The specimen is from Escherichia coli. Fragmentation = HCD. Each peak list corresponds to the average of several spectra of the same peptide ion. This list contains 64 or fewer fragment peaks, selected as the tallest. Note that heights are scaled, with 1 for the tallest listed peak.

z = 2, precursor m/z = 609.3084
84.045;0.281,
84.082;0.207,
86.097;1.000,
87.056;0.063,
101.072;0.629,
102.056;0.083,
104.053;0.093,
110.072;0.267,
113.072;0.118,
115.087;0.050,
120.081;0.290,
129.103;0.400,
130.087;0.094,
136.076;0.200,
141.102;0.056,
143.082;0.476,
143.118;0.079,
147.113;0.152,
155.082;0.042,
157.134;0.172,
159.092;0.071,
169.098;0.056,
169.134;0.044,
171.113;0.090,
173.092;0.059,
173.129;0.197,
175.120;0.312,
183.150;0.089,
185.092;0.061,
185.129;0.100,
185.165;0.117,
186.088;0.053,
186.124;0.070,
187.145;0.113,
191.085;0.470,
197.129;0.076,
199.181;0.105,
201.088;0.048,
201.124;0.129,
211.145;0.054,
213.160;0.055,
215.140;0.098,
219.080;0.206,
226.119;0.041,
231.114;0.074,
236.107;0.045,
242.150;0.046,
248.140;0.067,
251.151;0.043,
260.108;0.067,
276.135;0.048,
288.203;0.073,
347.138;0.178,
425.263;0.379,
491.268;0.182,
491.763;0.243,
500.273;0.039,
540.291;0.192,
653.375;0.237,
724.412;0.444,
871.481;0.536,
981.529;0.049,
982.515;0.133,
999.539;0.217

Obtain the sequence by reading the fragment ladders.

The precursor at m/z 609.3084 with charge 2+ has a neutral mass of 1216.602 Da.

y ladder (C-terminus first), start = water + proton (19.018):
y1 175.120: +156.102 = R
y2 288.203: +113.083 = L/I
y3 425.263: +137.060 = H
y4 540.291: +115.028 = D
y5 653.375: +113.084 = L/I
y6 724.412: +71.037 = A
y7 871.481: +147.069 = F
y8 999.539: +128.058 = Q
From: last y ion; to: whole peptide (MH+); difference: 218.07 = possibly A + M(+15.99), or M + S

With a proton (1.007) as the starting point, the b ladder from the N-terminus reads:
b2 219.080: +218.073 = possibly A + M(+15.99), or M + S
b3 347.138: +128.058 = Q

Partial sequence: <gap 218.073>QFALDHLR. L stands for leucine or isoleucine, which have the same mass.

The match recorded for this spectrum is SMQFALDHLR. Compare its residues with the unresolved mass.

- SM: calculated 218.073, observed 218.073
Peptide mass: 1216.602 Da (calculated).

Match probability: 99%
Fragment ions:
175.120 → y1
288.203 → y2
425.263 → y3
540.291 → y4
653.375 → y5
724.412 → y6
871.481 → y7
999.539 → y8
500.273 → y8^2+
219.080 → b2
347.138 → b3
981.529 → y8-H2O
982.515 → y8-NH3
491.268 → y8-H2O^2+
491.763 → y8-NH3^2+
191.085 → a2
157.134 → int. AL-CO
185.129 → int. AL
248.140 → int. QF-CO
251.151 → int. HL
260.108 → int. MQ
276.135 → int. QF
84.045 → imm. Q-NH3
86.097 → imm. L/I
101.072 → imm. Q
104.053 → imm. M
110.072 → imm. H
120.081 → imm. F